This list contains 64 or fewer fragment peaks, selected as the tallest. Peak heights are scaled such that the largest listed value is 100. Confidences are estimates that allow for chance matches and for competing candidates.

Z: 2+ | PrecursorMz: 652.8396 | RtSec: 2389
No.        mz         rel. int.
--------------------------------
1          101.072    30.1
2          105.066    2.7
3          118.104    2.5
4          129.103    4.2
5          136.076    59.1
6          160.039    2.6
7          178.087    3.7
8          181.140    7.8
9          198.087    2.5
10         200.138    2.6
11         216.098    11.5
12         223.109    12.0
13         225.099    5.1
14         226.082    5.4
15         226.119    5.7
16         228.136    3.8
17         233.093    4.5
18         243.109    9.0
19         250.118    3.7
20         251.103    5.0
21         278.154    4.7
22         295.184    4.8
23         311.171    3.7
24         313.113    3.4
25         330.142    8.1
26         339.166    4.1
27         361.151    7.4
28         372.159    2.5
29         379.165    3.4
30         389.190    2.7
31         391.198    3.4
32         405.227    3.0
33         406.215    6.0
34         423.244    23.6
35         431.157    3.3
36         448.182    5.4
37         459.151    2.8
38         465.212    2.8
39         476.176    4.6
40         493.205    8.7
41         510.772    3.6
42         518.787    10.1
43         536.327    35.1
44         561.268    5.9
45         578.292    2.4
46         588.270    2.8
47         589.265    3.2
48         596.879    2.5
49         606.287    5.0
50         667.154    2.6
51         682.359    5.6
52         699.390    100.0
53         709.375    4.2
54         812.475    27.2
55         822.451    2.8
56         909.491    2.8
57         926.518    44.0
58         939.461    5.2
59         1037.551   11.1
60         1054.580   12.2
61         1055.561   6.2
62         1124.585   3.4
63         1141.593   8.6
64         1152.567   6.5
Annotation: y1 at 181.140; y2 at 295.184; y3 at 423.244; y4 at 536.327; y5 at 699.390; y6 at 812.475; y7 at 926.518; y8 at 1054.580; y9 at 1141.593; b2 at 251.103; b3 at 379.165; b4 at 493.205; b5 at 606.287; y2-17 at 278.154; y3-17 at 406.215; y5-17 at 682.359; y7-17 at 909.491; y8-17 at 1037.551; y9-17 at 1124.585; b2-18 at 233.093; b3-18 at 361.151; b4-17 at 476.176; b5-18 at 588.270; b5-17 at 589.265; a2 at 223.109; a4 at 465.212; a5 at 578.292; internal SQ-18 at 198.087; internal NI-28 at 200.138; internal SQ at 216.098; internal NI at 228.136; internal QN at 243.109; internal SQN at 330.142; internal NIY at 391.198; imm. Q at 101.072; imm. Y at 136.076
Suggested sequence: YSQNIYIQNR[Label:13C(6)]
Probability correct: 0.99
Other contenders: n/a
Modified residues: a heavy SILAC label on R10
Chemical formula: C51[13C]6H87N17O18
Explained intensity: 81%
Bonds covered: 9 of 9
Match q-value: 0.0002
Protein: Plakophilin-2 (PKP2, Q99959)
Position in protein: 626-635
Order taken from the database: none

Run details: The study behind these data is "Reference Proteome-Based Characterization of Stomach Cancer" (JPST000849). Material from Homo sapiens was analysed. The sample: strain: MKN-74; material: cells; health: stomach cancer; fraction: fraction 7. Peptides were generated by digestion with trypsin. Which instrument and fragmentation? Q Exactive and HCD.